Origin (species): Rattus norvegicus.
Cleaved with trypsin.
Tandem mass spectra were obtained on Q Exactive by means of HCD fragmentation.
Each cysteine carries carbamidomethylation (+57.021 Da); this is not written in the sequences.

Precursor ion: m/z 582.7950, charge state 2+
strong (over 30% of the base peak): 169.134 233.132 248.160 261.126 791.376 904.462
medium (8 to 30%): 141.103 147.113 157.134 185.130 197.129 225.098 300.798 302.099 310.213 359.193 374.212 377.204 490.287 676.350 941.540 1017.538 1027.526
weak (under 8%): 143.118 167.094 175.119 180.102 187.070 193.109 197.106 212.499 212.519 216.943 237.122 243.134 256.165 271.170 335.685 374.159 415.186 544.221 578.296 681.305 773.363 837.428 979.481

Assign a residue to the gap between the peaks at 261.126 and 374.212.
It works out to 113.086, which fits leucine or isoleucine (L/I) (residue mass 113.084).

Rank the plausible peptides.
M[+15.9949]LLDGEIETK [0.99]

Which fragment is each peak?
147.11 (y1), 187.07 (internal-GE), 197.13 (b2-CH4SO), 233.13 (a2), 243.13 (internal-EI), 248.16 (y2), 261.13 (b2), 302.10 (internal-DGE), 310.21 (b3-CH4SO), 359.19 (y3-H2O), 374.21 (b3), 377.20 (y3), 490.29 (y4), 676.35 (y6), 773.36 (y7-H2O), 791.38 (y7), 904.46 (y8), 1017.54 (y9)

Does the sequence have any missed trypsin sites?
None present.

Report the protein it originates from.
Alpha-aminoadipic semialdehyde synthase, mitochondrial (Aass, A2VCW9), residues 884 to 893; number of other genes with the same peptide: 1.

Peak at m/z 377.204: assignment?
The signal at m/z 377.204 is annotated y3: the last 3 residues (ETK), charge 1+.